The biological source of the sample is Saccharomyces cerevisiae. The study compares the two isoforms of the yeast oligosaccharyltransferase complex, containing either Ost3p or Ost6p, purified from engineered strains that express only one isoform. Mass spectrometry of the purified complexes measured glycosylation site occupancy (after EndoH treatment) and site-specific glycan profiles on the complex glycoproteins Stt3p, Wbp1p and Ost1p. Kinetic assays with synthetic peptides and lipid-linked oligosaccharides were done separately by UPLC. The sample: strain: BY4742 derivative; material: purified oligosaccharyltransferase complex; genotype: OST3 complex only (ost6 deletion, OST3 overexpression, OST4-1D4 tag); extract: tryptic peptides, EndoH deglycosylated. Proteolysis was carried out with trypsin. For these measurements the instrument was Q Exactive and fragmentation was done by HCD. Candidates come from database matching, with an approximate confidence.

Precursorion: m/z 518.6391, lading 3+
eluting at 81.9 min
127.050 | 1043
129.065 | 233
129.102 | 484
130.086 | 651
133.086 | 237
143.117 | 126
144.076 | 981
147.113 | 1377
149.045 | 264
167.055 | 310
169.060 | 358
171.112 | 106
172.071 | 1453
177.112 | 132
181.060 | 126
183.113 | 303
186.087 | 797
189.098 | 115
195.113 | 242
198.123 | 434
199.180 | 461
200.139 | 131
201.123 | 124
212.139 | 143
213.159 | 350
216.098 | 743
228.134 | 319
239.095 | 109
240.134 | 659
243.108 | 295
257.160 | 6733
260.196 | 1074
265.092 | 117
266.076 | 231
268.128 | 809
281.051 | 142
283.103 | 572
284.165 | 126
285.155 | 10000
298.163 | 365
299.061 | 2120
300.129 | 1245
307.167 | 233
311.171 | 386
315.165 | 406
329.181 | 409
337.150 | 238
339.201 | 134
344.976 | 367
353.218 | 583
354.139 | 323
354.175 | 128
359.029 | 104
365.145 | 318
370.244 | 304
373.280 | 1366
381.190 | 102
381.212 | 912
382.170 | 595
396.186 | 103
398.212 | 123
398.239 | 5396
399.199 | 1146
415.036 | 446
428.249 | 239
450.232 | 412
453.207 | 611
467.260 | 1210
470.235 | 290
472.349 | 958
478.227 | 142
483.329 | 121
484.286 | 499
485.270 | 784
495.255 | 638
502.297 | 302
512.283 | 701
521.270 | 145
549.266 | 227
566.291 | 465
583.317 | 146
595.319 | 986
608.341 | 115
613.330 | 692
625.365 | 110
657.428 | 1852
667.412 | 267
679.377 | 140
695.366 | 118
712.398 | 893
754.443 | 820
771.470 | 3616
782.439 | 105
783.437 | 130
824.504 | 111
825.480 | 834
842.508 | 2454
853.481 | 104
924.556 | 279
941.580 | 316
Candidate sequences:
- [Carbamidomethyl]-NLISQVANGQVLIK, 90%
Modifications: carbamidomethylation on the N-terminus
Chemical formula: C68H120N20O21
Precursor mass error: +1.1 ppm
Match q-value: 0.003
Source protein: Dolichyl-diphosphooligosaccharide--protein glycosyltransferase subunit 1 (OST1, P41543)
Location: 425-438
Precursor neutral mass: 1552.895 Da
Residues whose order the peaks leave open: G9-Q10
Marked peaks: 129.102 is y(1)-H2O, 130.086 is y(1)-NH3, 143.117 is VA-CO internal, 144.076 is a(1), 147.113 is y(1), 171.112 is VA internal, 172.071 is b(1), 183.113 is IS-H2O internal, 186.087 is AN internal, 200.139 is QV-CO internal, 201.123 is IS internal, 213.159 is VL internal, 216.098 is SQ internal, 228.134 is QV internal, 243.108 is ANG internal, 257.160 is a(2), 260.196 is y(2), 268.128 is b(2)-NH3, 285.155 is b(2), 300.129 is NGQ internal, 311.171 is ISQ-H2O internal, 315.165 is SQV internal, 329.181 is ISQ internal, 370.244 is a(3), 373.280 is y(3), 381.212 is b(3)-NH3, 398.239 is b(3), 399.199 is NGQV internal, 428.249 is ISQV internal, 467.260 is b(4)-H2O, 472.349 is y(4), 485.270 is b(4), 595.319 is b(5)-H2O, 613.330 is b(5), 657.428 is y(6), 695.366 is b(6)-NH3, 712.398 is b(6), 754.443 is y(7)-NH3, 771.470 is y(7), 783.437 is b(7), 825.480 is y(8)-NH3, 842.508 is y(8), 924.556 is y(9)-NH3, 941.580 is y(9)